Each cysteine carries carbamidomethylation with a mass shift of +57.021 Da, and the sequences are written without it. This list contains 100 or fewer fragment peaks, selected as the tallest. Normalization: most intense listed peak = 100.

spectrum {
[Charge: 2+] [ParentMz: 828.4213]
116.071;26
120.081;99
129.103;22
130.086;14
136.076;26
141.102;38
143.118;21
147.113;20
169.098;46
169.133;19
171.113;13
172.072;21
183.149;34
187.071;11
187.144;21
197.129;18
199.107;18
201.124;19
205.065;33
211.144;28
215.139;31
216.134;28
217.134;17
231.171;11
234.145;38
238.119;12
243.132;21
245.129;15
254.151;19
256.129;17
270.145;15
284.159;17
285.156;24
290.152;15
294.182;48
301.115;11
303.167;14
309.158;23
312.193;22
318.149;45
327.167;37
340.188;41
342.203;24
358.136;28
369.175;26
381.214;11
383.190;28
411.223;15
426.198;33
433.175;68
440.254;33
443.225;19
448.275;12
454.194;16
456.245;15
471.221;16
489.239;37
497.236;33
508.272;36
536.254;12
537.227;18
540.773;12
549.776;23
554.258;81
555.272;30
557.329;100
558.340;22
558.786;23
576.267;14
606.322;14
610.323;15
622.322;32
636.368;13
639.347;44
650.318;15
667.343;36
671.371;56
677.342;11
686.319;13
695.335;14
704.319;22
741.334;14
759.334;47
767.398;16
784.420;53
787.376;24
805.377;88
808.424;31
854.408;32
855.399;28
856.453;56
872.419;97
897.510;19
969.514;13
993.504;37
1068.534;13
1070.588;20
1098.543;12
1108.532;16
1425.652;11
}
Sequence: none found
Neutral mass: 1654.828 Da

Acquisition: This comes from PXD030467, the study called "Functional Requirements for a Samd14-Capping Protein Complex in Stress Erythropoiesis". Sample conditions: organism: Mus musculus; material: G1E-ΔEnh cells, anti-HA pulldown. Instrument for these spectra: Q Exactive.